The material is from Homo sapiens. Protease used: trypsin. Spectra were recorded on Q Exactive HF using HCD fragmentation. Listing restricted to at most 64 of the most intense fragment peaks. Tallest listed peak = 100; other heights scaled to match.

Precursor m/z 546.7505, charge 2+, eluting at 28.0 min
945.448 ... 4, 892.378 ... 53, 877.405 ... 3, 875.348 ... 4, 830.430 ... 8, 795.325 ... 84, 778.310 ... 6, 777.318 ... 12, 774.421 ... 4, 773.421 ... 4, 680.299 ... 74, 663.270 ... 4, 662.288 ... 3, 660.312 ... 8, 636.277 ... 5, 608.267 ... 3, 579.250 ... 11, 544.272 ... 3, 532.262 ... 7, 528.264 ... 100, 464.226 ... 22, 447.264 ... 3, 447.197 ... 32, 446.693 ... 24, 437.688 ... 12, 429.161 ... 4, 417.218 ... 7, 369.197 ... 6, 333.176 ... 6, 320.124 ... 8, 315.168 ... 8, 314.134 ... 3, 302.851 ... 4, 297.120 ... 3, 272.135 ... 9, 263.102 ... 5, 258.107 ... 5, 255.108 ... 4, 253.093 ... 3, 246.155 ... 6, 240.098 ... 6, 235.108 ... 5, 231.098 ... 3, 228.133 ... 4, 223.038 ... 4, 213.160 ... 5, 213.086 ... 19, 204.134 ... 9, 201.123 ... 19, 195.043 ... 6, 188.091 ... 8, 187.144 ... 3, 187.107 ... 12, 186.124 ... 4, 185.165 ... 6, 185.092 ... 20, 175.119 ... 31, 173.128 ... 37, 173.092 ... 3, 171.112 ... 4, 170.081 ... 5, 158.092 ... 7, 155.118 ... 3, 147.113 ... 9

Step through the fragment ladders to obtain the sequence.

With m/z 546.7505 and charge 2+, the precursor has a neutral mass of 1091.486 Da.

For the y series, read from the C-terminus and start from water plus a proton (19.018):
y1 175.119: +156.101 = R
y2 246.155: +71.036 = A
y 464.226: +218.071 = a gap that could be A + M(+15.99), or M + S
y 579.250: +115.024 = D
y 680.299: +101.049 = T
y 795.325: +115.026 = D
y 892.378: +97.053 = P
From the last y ion up to MH+: 200.12 = a gap that could be L/I + S, or T + V

The steps fix [gap 200.12]PDTD[gap 218.071]AR, where a mass stands for residues that they leave open.

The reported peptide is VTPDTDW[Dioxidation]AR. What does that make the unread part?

200.12: VT, 200.116 by calculation
218.071: W[Dioxidation], 218.069 by calculation
Its calculated mass is 1091.488 Da, and the precursor gives 1091.486.

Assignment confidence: fairly confident
Ions assigned:
158.092	y(1)-NH3+
173.128	a(2)+
175.119	y(1)+
185.092	internal PD-CO
201.123	b(2)+
213.086	internal PD
246.155	y(2)+
314.134	internal TPD
429.161	internal PDTD
437.688	y(7)-H2O++
446.693	y(7)++
447.197	y(3)-NH3+
464.226	y(3)+
579.250	y(4)+
662.288	y(5)-H2O+
663.270	y(5)-NH3+
680.299	y(5)+
777.318	y(6)-H2O+
795.325	y(6)+
875.348	y(7)-NH3+
892.378	y(7)+